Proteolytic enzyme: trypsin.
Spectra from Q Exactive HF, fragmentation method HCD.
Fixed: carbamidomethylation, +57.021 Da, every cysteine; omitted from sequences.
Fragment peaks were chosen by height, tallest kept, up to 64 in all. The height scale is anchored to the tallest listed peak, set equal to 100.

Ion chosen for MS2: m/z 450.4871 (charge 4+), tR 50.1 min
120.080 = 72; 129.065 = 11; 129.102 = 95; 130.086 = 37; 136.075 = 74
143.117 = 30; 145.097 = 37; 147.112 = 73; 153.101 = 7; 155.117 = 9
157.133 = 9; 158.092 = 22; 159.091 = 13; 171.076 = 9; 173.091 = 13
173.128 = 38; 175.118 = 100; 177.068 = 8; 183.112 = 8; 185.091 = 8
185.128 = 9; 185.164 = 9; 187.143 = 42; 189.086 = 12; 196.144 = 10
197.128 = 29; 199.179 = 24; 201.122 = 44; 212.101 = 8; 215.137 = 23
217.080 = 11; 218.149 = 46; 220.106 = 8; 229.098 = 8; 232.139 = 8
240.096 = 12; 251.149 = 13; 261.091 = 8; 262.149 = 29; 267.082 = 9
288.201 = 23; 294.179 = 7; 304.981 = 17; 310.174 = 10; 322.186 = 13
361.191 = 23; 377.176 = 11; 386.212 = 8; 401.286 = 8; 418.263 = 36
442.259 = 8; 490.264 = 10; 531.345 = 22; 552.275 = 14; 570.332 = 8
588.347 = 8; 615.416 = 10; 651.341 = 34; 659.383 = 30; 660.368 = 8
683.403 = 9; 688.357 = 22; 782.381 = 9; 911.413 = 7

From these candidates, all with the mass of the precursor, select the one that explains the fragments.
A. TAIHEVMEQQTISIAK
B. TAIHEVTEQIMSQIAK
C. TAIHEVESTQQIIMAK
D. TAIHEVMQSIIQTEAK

A, that is, TAIHEVMEQQTISIAK. Matches among the b and y ions: 8 for A, 5 for B, 5 for C and 6 for D.

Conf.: 0.99
Explained peaks:
- y1-H2O, 129.102
- y1, 147.112
- y2, 218.149
- y2-NH3, 201.122
- y1-NH3, 130.086
- a2, 145.097
- y4, 418.263
- b6, 651.341
- y5, 531.345
- b5, 552.275
- b2, 173.091
- int. AIH, 322.186
- b7, 782.381